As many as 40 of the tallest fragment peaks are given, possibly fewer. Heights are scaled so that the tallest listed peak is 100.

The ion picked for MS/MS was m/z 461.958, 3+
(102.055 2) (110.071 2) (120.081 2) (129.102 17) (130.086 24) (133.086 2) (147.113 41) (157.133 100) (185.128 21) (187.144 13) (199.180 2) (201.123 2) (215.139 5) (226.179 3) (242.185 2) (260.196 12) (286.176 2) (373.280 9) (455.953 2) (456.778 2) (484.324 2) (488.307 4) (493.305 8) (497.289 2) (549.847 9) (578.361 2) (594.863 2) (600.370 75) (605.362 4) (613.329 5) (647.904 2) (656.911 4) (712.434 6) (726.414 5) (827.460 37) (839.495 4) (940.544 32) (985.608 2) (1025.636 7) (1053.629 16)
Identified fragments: 147.113: y1 | 260.196: y2 | 373.280: y3 | 187.144: y3(2+) | 488.307: y4 | 985.608: y8 | 493.305: y8(2+) | 549.847: y9(2+) | 600.370: y10(2+) | 656.911: y11(2+) | 185.128: b2 | 286.176: b3 | 129.102: y1-H2O | 130.086: y1-NH3 | 242.185: y2-H2O | 647.904: y11-H2O(2+) | 497.289: b9-H2O(2+) | 157.133: a2 | 455.953: parent-H2O(3+) | 215.139: internal IT | 484.324: internal TILR
Matches:
  AITILRIDDLIK - 99%
Chemical formula: C63H114N16O18 | Theoretical neutral mass: 1382.8497 Da | Share of listed intensity explained: 72% | Protein: T-complex protein 1 subunit alpha (TCP1, P17987) | Location: 521-532 | Stretches of unproven order: L5-D8

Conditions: Sampled organism(s): Homo sapiens. Sample conditions: material: colorectal tissue, microdissected cells (FFPE); clinical group: normal mucosa. Precursor fragmentation: HCD.